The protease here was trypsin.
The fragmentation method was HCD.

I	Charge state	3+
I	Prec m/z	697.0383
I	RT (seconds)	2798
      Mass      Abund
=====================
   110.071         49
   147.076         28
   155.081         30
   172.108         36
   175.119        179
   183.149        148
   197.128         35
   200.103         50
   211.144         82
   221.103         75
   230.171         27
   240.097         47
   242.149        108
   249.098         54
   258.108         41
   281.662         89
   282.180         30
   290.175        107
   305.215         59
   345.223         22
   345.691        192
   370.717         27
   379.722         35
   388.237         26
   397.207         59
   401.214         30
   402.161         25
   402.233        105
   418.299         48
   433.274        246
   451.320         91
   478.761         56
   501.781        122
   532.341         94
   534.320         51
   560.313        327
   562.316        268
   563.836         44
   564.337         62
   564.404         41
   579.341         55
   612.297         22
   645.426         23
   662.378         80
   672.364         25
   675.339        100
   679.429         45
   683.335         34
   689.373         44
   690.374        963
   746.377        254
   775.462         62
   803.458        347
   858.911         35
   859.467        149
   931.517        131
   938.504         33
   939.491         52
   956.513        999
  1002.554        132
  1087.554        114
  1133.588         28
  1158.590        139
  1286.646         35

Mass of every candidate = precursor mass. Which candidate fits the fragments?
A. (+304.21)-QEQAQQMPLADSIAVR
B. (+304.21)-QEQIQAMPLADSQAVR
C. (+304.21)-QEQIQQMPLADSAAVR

Select B ((+304.21)-QEQIQAMPLADSQAVR).

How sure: near certain, 99%
Fragment ions:
175.119  y1+
345.223  y3+
560.313  y5+
675.339  y6+
746.377  y7+
859.467  y8+
956.513  y9+
478.761  y9++
1087.554  y10+
1158.590  y11+
1286.646  y12+
433.274  b1+
562.316  b2+
690.374  b3+
803.458  b4+
931.517  b5+
1002.554  b6+
1133.588  b7+
938.504  y9-H2O+
939.491  y9-NH3+
672.364  b3-H2O+
534.320  a2+
662.378  a3+
775.462  a4+
172.108  internal QA-CO
183.149  internal PL-CO
200.103  internal QA
211.144  internal PL
240.097  internal EQ-H2O
242.149  internal QI
258.108  internal EQ
282.180  internal PLA
397.207  internal PLAD
402.161  internal ADSQ
612.297  internal PLADSQ
305.215  tag ion